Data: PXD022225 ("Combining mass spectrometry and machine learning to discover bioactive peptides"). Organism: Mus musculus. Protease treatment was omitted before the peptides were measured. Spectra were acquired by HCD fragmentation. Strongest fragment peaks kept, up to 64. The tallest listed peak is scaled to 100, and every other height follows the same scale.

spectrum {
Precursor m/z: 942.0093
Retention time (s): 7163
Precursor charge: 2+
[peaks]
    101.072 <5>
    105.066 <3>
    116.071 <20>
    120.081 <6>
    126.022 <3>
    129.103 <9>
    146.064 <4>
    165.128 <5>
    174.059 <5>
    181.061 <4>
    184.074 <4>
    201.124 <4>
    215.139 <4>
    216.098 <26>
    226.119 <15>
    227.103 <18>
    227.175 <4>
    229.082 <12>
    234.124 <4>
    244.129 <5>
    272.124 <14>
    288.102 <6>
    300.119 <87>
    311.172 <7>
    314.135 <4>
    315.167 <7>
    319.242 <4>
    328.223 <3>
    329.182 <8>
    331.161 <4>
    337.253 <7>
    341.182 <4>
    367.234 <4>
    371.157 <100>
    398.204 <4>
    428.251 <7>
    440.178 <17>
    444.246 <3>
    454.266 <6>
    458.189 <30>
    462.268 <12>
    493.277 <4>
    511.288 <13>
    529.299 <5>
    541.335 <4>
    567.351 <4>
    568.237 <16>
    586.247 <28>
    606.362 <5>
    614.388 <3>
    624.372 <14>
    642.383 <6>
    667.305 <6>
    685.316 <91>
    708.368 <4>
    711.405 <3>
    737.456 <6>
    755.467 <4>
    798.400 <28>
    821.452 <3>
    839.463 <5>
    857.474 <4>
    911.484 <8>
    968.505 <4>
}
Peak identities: imm. Q at 101.07, y1 at 116.07, int. LS at 201.12, int. LT at 215.14, int. SQ at 216.10, y2-H2O at 226.12, y2-NH3 at 227.10, int. LL at 227.18, b2 at 229.08, y2 at 244.13, a3 at 272.12, b3 at 300.12, int. LSQ-H2O at 311.17, y3-NH3 at 314.14, int. SQV at 315.17, int. LTI at 328.22, int. LSQ at 329.18, y3 at 331.16, b4 at 371.16, int. SQVL at 428.25, b5-H2O at 440.18, y4 at 444.25, b5 at 458.19, b6-H2O at 568.24, b6 at 586.25, b7-H2O at 667.31, b7 at 685.32, b8 at 798.40, b9 at 911.48, b10 at 968.51
Proposed peptide: [Acetyl]-ADAASQVLLGSGLTILSQP, probability 99%
Chemical formula: C82H139N21O29 | Theoretical neutral mass: 1882.0048 Da | Matched intensity: 76% | Protein match: Mitochondrial carrier homolog 2 (Mtch2, Q791V5) | Residues: 2-20 | Measured neutral mass: 1882.004 Da